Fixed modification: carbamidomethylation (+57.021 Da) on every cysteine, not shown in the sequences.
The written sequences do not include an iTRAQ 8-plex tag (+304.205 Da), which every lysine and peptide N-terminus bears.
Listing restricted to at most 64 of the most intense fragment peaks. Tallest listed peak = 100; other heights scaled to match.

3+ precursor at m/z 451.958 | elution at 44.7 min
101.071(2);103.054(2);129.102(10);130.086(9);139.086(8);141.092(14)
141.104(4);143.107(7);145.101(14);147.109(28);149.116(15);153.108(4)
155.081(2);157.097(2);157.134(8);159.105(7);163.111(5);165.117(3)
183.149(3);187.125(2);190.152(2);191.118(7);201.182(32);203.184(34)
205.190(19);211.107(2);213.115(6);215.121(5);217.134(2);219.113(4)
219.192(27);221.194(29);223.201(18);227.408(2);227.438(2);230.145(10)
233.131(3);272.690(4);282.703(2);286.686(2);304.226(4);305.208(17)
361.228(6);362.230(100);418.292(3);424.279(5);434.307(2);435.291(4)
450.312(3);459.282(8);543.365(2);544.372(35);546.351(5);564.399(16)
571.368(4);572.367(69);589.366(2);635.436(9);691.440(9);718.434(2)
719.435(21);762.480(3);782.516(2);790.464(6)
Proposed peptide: GPIFALK, 95%
Formula: C51[13C]14H108N14[15N]2O14
Bonds covered: 5 of 6
Residues whose order the peaks leave open: L6-K7
Peak annotations: 362.230 -> b1; 572.367 -> b3; 544.372 -> a3; 719.435 -> b4; 305.208 -> whole tag; 564.399 -> y2; 691.440 -> a4; 635.436 -> y3; 459.282 -> b2; 790.464 -> b5; 762.480 -> a5; 282.703 -> y2^2

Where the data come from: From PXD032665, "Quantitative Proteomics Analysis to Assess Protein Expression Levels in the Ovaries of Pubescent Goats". Source organism: Capra hircus. The sample: strain: Anhui white goat; material: ovary; itraq mix: prepubertal and pubertal ovaries. Digestion was done with trypsin. The instrument used was Q Exactive HF.